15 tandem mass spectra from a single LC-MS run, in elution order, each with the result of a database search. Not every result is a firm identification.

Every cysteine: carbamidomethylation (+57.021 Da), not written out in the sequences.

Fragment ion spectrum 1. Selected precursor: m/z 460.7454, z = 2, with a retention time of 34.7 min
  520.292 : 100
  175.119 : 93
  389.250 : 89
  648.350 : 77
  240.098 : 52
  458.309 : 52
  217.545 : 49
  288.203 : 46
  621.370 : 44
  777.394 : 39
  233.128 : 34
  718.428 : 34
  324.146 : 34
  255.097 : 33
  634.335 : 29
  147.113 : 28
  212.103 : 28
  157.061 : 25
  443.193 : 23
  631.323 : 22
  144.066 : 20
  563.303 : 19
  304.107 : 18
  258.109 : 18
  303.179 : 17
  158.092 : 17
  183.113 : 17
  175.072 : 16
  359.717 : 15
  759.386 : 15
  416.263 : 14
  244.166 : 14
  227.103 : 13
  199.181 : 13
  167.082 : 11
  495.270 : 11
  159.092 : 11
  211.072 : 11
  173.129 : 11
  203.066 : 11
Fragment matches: y1 +R (175.119), y4 +ALV (458.309), y5 +Y (621.370), y6 +P (718.428), y6++ (359.717), b2 +SD (203.066), y1-NH3 (158.092), a2 (175.072)
Top candidate: SDPYALVR, probability 0.70

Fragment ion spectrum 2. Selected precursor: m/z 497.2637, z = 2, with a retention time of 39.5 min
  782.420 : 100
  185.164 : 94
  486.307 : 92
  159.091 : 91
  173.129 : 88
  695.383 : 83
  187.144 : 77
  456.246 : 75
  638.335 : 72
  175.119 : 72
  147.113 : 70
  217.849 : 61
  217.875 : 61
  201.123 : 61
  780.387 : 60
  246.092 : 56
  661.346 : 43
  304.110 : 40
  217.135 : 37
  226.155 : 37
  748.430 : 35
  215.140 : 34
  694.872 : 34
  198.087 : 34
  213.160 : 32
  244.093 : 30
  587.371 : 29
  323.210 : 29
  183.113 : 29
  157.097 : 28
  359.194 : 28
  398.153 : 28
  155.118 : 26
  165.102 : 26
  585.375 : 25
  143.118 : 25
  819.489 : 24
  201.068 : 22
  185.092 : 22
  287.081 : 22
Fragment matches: y1 +R (175.119), y4 +PLT (486.307), y5 +V (585.375), y6 +Y (748.430), b2 +MN (246.092)
Top candidate: MNYVPLTR, probability 0.80

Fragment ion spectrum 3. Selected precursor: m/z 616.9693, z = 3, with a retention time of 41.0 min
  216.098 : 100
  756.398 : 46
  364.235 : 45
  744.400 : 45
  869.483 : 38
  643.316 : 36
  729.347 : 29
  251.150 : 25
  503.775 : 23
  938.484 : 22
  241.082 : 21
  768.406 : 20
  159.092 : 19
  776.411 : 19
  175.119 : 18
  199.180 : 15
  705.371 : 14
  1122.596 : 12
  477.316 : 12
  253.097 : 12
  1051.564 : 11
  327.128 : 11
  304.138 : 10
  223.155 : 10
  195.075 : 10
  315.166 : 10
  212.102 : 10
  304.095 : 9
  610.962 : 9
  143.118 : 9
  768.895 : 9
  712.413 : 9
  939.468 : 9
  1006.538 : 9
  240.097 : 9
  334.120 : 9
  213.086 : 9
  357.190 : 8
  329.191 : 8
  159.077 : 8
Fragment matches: -
Top candidate: no reliable match

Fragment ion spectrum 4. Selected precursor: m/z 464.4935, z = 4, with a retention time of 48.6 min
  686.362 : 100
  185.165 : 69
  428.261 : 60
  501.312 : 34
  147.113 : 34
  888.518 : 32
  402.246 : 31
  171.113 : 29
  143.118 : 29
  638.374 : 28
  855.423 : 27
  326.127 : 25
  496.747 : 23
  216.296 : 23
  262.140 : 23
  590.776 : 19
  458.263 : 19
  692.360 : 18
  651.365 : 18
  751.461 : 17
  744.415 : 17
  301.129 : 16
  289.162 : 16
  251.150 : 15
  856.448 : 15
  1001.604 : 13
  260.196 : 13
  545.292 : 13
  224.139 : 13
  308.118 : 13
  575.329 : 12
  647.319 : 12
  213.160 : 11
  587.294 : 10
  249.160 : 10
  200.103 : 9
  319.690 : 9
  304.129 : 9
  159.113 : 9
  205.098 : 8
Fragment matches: -
Top candidate: unknown

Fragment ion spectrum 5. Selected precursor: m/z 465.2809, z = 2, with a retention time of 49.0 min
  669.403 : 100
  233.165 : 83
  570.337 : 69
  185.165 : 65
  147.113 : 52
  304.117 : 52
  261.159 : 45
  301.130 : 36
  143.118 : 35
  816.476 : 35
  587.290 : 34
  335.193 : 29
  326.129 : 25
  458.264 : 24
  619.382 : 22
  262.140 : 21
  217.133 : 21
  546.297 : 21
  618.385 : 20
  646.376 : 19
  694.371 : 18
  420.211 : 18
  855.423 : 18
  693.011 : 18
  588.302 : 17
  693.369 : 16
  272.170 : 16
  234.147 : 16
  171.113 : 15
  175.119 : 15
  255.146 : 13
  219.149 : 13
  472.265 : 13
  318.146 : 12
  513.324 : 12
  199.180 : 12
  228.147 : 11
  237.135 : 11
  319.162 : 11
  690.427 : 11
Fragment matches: y1 +R (175.119), y2 +P (272.170), y4 +QI (513.324), y5 +G (570.337), y6 +V (669.403), y7 +F (816.476), b2 +LF (261.159), y2-NH3 (255.146), a2 (233.165)
Top candidate: LFVGQIPR, probability 0.95
Precursor error: -2.4 ppm

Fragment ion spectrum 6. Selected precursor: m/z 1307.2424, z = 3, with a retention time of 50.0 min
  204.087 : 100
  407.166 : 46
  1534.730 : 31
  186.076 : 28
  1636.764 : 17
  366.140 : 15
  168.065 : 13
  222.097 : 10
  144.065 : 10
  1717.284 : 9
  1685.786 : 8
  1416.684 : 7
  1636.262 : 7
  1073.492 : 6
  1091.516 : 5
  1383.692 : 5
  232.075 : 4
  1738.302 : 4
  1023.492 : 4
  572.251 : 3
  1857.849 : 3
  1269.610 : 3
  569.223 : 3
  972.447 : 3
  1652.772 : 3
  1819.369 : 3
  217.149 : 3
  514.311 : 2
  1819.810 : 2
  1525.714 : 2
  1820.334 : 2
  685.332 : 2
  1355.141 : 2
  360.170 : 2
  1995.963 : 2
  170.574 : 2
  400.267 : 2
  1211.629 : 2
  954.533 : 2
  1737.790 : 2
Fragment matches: -
Top candidate: not identified

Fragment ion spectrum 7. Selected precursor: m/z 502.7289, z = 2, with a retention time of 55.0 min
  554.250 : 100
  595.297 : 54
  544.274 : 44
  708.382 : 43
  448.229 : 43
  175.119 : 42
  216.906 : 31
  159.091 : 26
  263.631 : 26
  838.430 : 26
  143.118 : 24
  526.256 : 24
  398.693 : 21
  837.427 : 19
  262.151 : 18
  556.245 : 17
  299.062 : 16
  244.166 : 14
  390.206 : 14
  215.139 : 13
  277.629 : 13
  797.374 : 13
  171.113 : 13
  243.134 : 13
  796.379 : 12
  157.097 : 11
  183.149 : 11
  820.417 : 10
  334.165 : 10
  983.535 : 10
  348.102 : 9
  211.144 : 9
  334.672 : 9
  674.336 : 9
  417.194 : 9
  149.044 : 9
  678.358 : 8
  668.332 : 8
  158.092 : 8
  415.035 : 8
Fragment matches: -
Top candidate: none found
A peptide near this m/z would explain some peaks: MREHLELFWSR (3+), giving y1 (175.119), y2 (262.151), b3 (417.194), y3 (448.229), b4 (554.250), y4 (595.297), y5 (708.382), b6 (796.379), y6 (837.427)

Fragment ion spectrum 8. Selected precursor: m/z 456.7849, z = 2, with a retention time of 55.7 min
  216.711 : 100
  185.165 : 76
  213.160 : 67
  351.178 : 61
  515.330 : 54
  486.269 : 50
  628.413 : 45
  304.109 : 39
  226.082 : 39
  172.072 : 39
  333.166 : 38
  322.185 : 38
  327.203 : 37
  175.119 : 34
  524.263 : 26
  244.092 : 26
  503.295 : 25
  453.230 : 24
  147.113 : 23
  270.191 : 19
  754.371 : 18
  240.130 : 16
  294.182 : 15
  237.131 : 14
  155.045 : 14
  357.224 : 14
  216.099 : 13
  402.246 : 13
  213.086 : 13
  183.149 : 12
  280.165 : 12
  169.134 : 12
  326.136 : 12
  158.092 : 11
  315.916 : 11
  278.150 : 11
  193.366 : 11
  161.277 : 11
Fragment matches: y1 +R (175.119), y3 +NI (402.246), y4 +I (515.330), y5 +L (628.413), b2 +GN (172.072), y1-NH3 (158.092), y2-H2O (270.191), b2-NH3 (155.045)
Top candidate: GNLLINIR, probability 0.90
Precursor error: -0.0 ppm

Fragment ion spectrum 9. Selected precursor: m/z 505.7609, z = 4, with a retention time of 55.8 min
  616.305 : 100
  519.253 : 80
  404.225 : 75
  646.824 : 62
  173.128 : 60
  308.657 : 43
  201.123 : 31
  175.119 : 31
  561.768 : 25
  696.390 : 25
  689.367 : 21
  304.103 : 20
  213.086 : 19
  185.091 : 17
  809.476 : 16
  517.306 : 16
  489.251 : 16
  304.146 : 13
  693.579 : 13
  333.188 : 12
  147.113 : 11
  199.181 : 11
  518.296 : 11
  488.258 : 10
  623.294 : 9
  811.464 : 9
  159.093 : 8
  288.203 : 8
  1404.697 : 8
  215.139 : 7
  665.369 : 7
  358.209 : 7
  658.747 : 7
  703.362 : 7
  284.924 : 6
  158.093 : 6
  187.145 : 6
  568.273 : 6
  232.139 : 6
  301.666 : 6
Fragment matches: -
Top candidate: none found

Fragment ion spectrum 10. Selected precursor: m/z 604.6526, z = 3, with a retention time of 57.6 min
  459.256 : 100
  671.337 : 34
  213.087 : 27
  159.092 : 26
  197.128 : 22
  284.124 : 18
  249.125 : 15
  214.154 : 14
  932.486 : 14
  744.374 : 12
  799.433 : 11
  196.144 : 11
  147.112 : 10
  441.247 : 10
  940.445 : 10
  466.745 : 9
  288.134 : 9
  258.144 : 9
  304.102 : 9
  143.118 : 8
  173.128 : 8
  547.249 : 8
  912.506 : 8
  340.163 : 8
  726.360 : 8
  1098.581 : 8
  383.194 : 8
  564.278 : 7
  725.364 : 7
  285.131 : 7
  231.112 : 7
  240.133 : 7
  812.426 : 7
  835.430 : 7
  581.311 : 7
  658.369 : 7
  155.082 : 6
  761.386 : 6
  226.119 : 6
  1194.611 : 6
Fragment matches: y1 +K (147.112), y9 (940.445), b2 +HF (285.131), b5 +FIL (658.369)
Top candidate: HFFILLTPANHSTADK, probability 0.50

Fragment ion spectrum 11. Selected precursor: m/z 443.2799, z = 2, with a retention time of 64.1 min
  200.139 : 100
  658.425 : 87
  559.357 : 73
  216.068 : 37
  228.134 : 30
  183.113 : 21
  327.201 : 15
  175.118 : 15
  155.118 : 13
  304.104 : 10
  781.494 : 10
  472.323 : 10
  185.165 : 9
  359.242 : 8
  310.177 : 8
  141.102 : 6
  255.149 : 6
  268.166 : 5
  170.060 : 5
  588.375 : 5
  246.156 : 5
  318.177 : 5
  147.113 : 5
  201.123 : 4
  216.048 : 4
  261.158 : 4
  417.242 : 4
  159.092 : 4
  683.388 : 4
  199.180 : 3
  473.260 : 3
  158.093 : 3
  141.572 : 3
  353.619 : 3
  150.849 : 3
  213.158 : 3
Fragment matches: y1 +R (175.118), y2 +A (246.156), y3 +L (359.242), y4 +L (472.323), y5 +S (559.357), y6 +V (658.425), b2 +NL (228.134), b3 +V (327.201), y1-NH3 (158.093), b3-NH3 (310.177), a2 (200.139), internal-SL-H2O (183.113), internal-LV-CO (185.165), internal-SL (201.123), internal-LV (213.158)
Top candidate: NLVSLLAR, probability 0.95
Precursor error: +1.0 ppm

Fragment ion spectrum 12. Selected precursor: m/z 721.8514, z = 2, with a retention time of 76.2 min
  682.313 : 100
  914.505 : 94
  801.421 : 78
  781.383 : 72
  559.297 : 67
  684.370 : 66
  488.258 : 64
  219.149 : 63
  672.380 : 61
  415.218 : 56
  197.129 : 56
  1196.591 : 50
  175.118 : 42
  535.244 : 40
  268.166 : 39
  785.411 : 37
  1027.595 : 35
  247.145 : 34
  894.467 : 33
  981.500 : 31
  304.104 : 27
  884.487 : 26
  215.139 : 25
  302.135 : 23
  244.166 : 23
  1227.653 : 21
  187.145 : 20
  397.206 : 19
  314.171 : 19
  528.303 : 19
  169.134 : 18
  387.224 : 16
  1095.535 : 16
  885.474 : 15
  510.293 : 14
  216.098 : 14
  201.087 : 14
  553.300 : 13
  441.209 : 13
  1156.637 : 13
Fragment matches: -
Top candidate: not identified
A peptide near this m/z would explain some peaks: VFTNSLVFGTSDR (2+), giving y1 (175.118), b2 (247.145), y5 (535.244), y6 (682.313), y7 (781.383), y8 (894.467), y9 (981.500), y11 (1196.591)

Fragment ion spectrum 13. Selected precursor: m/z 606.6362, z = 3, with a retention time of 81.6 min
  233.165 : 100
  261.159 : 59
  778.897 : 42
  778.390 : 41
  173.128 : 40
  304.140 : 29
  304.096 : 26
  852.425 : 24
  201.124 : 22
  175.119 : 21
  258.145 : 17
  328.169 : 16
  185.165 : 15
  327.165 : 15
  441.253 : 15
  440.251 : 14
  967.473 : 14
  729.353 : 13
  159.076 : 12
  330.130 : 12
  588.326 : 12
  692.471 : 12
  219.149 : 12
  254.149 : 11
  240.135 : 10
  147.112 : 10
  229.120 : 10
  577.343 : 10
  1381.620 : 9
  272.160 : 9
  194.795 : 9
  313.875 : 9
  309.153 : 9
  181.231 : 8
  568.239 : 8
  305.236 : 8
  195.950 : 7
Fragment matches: -
Top candidate: not identified

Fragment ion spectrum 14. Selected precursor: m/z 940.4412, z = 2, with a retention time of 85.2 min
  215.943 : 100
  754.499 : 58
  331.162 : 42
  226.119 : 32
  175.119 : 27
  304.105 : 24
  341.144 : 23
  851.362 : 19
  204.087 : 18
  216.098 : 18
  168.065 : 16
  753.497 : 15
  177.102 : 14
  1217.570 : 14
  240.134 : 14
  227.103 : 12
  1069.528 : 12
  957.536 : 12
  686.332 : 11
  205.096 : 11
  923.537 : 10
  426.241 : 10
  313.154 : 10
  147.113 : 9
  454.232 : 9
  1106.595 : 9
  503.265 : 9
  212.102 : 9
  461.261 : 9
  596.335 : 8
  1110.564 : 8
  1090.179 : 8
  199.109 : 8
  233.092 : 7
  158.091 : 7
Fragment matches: -
Top candidate: no peptide assigned

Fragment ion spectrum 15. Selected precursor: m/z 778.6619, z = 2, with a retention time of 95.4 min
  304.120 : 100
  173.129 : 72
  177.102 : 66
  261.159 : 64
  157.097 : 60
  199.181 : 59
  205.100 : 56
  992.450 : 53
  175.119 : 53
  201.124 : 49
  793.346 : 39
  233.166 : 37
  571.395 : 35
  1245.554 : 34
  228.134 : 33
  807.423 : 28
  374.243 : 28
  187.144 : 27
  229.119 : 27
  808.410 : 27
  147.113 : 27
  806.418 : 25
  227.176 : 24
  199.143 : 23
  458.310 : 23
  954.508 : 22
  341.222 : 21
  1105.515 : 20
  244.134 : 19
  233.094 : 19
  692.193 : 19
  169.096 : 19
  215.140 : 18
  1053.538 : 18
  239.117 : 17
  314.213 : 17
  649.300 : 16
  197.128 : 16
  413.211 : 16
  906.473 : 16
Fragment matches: -
Top candidate: not identified

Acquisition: Derived from Bos taurus. The sample: material: anterior pituitary; time: 21 weeks of age. The peptides come from proteins digested with trypsin. Spectra from Q Exactive HF, fragmentation method HCD.